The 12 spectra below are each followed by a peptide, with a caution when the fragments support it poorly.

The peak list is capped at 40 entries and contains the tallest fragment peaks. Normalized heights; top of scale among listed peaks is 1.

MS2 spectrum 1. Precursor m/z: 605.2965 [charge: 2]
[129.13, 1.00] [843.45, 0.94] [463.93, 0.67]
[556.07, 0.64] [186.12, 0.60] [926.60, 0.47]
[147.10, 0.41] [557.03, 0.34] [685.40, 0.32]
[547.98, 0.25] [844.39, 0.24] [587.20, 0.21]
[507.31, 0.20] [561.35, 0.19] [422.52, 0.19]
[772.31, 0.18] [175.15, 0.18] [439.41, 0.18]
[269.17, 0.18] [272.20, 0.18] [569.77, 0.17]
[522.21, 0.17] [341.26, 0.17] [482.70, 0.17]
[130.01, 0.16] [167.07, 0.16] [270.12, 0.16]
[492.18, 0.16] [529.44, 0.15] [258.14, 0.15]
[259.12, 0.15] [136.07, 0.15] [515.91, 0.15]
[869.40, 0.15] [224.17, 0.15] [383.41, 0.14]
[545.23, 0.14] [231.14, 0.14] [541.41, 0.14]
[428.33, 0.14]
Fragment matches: -
Top candidate: not identified

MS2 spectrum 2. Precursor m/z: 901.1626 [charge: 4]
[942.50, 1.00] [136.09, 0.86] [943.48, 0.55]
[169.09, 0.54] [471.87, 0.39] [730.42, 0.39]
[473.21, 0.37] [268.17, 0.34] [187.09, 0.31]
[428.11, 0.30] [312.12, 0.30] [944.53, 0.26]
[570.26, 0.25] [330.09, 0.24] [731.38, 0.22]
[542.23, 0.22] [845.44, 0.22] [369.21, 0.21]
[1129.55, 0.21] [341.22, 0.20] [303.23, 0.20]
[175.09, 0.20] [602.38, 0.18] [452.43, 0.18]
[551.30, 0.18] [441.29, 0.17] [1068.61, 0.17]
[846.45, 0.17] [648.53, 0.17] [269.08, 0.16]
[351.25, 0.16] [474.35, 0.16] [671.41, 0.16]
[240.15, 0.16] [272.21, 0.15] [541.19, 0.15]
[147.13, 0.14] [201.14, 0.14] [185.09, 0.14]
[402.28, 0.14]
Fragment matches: -
Top candidate: unidentified

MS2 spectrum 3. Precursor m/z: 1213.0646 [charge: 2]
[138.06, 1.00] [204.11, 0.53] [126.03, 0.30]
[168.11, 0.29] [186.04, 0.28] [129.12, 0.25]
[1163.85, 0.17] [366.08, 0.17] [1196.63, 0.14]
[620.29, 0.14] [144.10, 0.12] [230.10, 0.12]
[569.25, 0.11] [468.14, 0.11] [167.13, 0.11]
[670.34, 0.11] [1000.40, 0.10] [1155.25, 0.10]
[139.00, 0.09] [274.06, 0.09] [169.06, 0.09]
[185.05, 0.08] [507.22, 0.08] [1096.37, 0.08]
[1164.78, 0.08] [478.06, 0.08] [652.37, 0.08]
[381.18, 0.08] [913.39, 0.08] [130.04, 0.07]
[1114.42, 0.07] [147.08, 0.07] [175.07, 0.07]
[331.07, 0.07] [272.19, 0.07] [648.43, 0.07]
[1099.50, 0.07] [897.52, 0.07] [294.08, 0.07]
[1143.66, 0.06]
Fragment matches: 129.12 (y1-H2O), 1196.63 (y11), 620.29 (a6), 569.25 (y5), 468.14 (y4), 670.34 (y6), 1000.40 (y9), 507.22 (a5), 652.37 (y6-H2O), 381.18 (y3), 913.39 (y8), 147.08 (y1), 648.43 (b6), 1099.50 (y10), 294.08 (y2)
Top candidate: (-18.01)-EPTKPLESPTS(+79.97)PVSNETTSSFK
Confidence in the match: about even, 45%
Other contenders: (-18.01)-EPTKPLES(+79.97)PTSPVSNETTSSFK, about even, 40%; (-18.01)-EPTKPLESPT(+79.97)SPVSNETTSSFK, less likely, 10%
The peaks do not settle the modification site.

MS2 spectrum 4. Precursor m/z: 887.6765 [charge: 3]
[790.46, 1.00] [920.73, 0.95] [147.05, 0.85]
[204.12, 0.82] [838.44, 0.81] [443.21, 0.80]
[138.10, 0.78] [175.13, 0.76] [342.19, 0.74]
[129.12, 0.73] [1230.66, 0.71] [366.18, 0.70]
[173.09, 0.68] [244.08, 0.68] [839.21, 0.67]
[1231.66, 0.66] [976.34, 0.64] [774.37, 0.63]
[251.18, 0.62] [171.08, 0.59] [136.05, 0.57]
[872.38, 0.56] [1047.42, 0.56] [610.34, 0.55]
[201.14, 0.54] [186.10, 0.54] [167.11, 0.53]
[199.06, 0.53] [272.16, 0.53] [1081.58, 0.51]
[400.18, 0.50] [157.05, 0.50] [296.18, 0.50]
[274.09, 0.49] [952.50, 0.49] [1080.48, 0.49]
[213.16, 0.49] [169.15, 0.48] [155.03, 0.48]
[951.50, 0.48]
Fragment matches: -
Top candidate: not identified

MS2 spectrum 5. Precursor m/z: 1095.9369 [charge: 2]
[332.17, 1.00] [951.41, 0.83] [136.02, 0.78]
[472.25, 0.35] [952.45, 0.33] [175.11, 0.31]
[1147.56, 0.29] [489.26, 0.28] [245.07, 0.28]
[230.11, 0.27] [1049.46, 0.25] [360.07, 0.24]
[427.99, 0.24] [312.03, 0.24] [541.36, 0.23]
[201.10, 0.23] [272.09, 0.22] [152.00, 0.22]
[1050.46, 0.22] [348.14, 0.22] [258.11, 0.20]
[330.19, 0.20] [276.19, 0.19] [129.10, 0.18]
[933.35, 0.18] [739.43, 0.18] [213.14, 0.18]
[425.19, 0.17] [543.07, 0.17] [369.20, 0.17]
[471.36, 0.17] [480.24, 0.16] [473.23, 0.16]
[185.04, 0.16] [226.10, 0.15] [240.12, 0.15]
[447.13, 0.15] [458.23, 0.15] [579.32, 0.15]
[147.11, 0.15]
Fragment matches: -
Top candidate: not identified

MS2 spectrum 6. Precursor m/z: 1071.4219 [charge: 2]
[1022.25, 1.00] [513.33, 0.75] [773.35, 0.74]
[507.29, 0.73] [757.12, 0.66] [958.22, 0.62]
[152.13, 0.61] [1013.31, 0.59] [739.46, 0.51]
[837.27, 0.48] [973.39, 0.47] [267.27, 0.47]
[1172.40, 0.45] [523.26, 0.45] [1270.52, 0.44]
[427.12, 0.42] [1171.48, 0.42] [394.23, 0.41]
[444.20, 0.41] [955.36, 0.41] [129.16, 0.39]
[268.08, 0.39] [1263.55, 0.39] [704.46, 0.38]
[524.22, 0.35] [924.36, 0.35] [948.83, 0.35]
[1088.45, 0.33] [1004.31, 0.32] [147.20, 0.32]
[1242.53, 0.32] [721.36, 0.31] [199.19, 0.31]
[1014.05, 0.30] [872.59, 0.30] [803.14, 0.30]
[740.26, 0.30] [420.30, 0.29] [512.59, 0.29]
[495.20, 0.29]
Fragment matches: -
Top candidate: unknown

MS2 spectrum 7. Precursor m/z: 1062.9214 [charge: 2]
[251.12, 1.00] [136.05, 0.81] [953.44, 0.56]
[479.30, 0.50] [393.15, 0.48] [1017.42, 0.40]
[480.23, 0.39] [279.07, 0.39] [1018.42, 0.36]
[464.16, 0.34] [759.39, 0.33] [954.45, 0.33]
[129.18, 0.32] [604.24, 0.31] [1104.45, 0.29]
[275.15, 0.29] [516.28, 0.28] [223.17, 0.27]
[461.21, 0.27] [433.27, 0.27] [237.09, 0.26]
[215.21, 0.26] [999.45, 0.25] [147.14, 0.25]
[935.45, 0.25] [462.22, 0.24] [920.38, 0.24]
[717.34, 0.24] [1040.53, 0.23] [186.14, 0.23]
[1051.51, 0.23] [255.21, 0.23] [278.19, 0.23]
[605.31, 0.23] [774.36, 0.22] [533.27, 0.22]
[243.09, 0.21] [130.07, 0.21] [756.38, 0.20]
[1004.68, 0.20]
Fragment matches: -
Top candidate: unknown

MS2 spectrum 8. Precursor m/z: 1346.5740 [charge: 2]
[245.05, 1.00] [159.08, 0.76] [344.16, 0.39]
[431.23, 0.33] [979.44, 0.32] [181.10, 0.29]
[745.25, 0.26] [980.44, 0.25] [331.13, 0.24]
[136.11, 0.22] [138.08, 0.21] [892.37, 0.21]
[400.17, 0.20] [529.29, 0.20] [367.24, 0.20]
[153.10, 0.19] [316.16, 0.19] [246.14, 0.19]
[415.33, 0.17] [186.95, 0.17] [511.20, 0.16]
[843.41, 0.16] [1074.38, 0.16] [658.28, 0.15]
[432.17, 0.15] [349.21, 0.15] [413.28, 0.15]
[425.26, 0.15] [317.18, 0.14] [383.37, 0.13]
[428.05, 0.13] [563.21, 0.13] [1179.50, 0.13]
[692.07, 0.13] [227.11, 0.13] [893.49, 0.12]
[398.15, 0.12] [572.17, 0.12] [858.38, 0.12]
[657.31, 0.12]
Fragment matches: -
Top candidate: no peptide assigned

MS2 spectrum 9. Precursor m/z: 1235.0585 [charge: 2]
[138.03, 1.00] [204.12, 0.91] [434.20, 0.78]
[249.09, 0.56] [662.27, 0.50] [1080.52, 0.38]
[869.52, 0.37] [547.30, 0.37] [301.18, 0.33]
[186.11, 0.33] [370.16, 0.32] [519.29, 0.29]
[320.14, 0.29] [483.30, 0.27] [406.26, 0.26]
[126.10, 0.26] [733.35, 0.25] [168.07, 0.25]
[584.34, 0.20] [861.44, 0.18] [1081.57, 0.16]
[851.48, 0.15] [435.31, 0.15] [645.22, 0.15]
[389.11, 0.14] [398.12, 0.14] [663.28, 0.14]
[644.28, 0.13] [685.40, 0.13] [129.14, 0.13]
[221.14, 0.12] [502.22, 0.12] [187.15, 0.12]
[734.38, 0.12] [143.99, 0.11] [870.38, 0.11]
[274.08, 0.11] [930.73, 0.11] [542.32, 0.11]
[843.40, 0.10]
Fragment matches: 204.12 (y2), 434.20 (b4), 249.09 (b2), 662.27 (b6), 1080.52 (y11-H3PO4), 869.52 (y9-H3PO4), 547.30 (b5), 301.18 (y3), 186.11 (y2-H2O), 370.16 (y4-H3PO4), 519.29 (a5), 320.14 (b3), 483.30 (y5-H3PO4), 406.26 (a4), 733.35 (b7), 584.34 (y6-H3PO4), 861.44 (b8), 435.31 (b4 isotope), 645.22 (b6-NH3), 663.28 (b6 isotope), 644.28 (b6-H2O), 685.40 (y7-H3PO4), 129.14 (y1-H2O), 221.14 (a2), 734.38 (b7 isotope), 870.38 (y8), 843.40 (b8-H2O)
Top candidate: (-18.01)-EHANIDAQSGSQAPNPSTTIS(+79.97)PGK
Confidence in the match: about even, 60%
Other contenders: (-18.01)-EHANIDAQSGSQAPNPS(+79.97)TTISPGK, less likely, 20%; (-18.01)-EHANIDAQSGSQAPNPSTT(+79.97)ISPGK, less likely, 10%
The peaks do not settle the modification site.

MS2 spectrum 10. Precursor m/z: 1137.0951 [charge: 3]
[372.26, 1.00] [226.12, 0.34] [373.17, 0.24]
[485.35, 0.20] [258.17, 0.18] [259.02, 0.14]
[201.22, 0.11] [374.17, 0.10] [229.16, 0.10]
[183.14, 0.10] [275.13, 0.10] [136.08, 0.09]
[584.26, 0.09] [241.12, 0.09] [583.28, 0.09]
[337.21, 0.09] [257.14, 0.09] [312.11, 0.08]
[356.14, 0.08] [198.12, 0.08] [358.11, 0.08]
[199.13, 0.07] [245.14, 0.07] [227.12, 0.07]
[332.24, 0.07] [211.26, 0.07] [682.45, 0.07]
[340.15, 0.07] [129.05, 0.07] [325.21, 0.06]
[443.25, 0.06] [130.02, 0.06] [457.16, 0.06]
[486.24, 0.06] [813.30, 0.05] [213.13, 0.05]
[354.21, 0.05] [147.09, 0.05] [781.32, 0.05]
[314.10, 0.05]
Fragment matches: -
Top candidate: no peptide assigned

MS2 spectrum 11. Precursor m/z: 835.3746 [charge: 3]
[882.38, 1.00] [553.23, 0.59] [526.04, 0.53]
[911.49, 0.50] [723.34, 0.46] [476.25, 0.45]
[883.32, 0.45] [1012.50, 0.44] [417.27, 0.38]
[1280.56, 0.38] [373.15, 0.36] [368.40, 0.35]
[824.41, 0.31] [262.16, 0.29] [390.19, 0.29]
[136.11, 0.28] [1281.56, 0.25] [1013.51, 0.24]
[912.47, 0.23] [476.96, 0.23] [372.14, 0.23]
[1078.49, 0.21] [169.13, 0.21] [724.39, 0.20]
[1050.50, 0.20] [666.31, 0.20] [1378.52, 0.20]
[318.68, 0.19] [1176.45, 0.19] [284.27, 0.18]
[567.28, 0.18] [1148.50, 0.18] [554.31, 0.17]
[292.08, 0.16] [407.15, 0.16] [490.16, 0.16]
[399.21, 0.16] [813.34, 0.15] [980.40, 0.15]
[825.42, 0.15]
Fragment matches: 882.38 (b8-H3PO4), 553.23 (y4), 911.49 (y8), 723.34 (y6), 883.32 (b8-H3PO4 isotope), 1012.50 (y9), 1280.56 (b12-H3PO4), 373.15 (y3-NH3), 824.41 (y7), 262.16 (y2), 390.19 (y3), 136.11 (immonium Y), 1281.56 (b12-H3PO4 isotope), 1013.51 (y9 isotope), 912.47 (y8 isotope), 372.14 (y3-H2O), 1078.49 (b10-H3PO4), 169.13 (b2), 724.39 (y6 isotope), 666.31 (y5), 1378.52 (b12), 1176.45 (b10), 1148.50 (a10), 554.31 (y4 isotope), 407.15 (b7^2+), 490.16 (b9-H3PO4^2+), 813.34 (b7), 980.40 (b8), 825.42 (y7 isotope)
Top candidate: (-17.03)-QGFPDRES(+79.97)PVSDLTSTGLYQDK with an M+1 precursor
Confidence in the match: highly likely, 95%

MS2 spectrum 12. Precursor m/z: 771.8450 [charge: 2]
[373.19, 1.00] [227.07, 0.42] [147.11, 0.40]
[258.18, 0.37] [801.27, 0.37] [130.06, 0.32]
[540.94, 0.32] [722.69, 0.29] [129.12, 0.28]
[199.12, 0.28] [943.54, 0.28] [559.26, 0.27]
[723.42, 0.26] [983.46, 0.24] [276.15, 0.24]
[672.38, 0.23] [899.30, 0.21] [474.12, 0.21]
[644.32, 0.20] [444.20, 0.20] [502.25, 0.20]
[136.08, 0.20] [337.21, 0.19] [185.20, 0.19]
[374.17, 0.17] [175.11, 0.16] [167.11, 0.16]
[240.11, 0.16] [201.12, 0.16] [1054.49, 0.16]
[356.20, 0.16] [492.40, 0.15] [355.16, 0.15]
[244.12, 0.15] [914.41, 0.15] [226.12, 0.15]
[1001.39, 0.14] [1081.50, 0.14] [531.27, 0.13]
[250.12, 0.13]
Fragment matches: 373.19 (y3), 147.11 (y1), 258.18 (y2-H2O), 801.27 (b8-H3PO4), 130.06 (y1-NH3), 540.94 (y10^2+), 129.12 (y1-H2O), 199.12 (b2), 943.54 (y9), 559.26 (b6-H3PO4), 276.15 (y2), 672.38 (b7-H3PO4), 899.30 (b8), 644.32 (y6), 444.20 (y4), 502.25 (b5-H3PO4), 374.17 (y3 isotope), 356.20 (y3-NH3), 355.16 (y3-H2O), 914.41 (b9-H3PO4), 1001.39 (b10-H3PO4), 1081.50 (b10-H2O), 531.27 (y5)
Top candidate: (-18.01)-ESPS(+79.97)HGLELSAPEK
Confidence in the match: more likely than not, 65%
Other contenders: (-18.01)-ES(+79.97)PSHGLELSAPEK, less likely, 35%
The peaks do not settle the modification site.

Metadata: Organism(s): Mus musculus. The instrument was Orbitrap Fusion Lumos. Expect fragment mass errors of up to 0.5 m/z.